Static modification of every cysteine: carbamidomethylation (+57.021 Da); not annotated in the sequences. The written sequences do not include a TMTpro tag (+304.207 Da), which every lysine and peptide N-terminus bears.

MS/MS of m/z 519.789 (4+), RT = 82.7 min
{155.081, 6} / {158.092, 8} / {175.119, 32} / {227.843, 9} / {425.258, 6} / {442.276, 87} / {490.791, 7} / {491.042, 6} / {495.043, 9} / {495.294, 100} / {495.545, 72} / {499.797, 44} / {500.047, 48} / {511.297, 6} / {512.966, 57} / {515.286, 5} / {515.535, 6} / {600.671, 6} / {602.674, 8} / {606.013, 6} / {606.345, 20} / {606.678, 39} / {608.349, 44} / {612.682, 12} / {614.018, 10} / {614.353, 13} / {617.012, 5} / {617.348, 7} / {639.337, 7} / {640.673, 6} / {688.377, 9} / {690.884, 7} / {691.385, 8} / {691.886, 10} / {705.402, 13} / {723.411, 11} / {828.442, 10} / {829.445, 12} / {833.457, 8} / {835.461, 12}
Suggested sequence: KGGHERPPS[Phospho]PGLR [90%]
Calculated mass: 2075.1287 Da
Taxon: Homo sapiens
Fragment matches: {"175.119": "y1", "442.276": "y4", "425.258": "b6 3+", "158.092": "y1-NH3", "511.297": "y5-H3PO4", "608.349": "y6-H3PO4", "705.402": "y7-H3PO4", "495.294": "precursor-H3PO4 4+", "515.286": "precursor-H2O 4+", "515.535": "precursor-NH3 4+", "495.545": "precursor-H3PO4 4+ M+1"}

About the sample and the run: Biological source: Homo sapiens. Digest: trypsin. Tandem mass spectra were obtained by HCD.